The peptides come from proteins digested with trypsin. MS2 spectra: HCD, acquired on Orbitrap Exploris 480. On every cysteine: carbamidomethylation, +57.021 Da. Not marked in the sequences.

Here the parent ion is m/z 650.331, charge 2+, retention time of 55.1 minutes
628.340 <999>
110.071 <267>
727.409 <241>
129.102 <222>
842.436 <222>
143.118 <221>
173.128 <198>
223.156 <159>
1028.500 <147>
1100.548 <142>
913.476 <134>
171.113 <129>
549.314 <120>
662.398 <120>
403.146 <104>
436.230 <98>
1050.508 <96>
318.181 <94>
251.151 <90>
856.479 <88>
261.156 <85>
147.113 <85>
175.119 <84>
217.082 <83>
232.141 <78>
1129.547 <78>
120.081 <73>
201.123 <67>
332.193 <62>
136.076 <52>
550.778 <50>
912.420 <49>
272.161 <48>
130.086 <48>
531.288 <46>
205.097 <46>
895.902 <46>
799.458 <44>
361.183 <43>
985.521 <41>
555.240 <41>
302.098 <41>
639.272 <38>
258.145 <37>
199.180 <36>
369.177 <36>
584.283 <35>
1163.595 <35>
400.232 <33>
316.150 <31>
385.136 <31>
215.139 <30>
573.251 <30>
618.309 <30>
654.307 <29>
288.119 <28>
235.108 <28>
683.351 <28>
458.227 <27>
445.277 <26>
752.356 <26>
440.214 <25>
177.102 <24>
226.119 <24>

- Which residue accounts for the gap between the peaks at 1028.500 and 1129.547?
  The difference is 101.047, which corresponds to threonine (T), residue mass 101.048.

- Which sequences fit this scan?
    GLTDADVPGIEGR, probability 0.99

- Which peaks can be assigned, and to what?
  143.118  a2
171.113  b2
175.119  y1
215.139  int LT
217.082  int TD
232.141  y2
272.161  b3
288.119  int TDA
302.098  int DAD
361.183  y3
369.177  b4-H2O
403.146  int TDAD
440.214  b5-H2O
458.227  b5
531.288  y5
555.240  b6-H2O
573.251  b6
628.340  y6
654.307  b7-H2O
727.409  y7
842.436  y8
913.476  y9
1028.500  y10
1050.508  b11-H2O
1129.547  y11

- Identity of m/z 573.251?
  The peak at m/z 573.251 is assigned to b6, which represents the first 6 residues (GLTDAD), charge 1+.

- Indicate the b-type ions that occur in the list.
  b2, b3, b5 and b6.

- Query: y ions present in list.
  y1, y2, y3, y5, y6, y7, y8, y9, y10 and y11.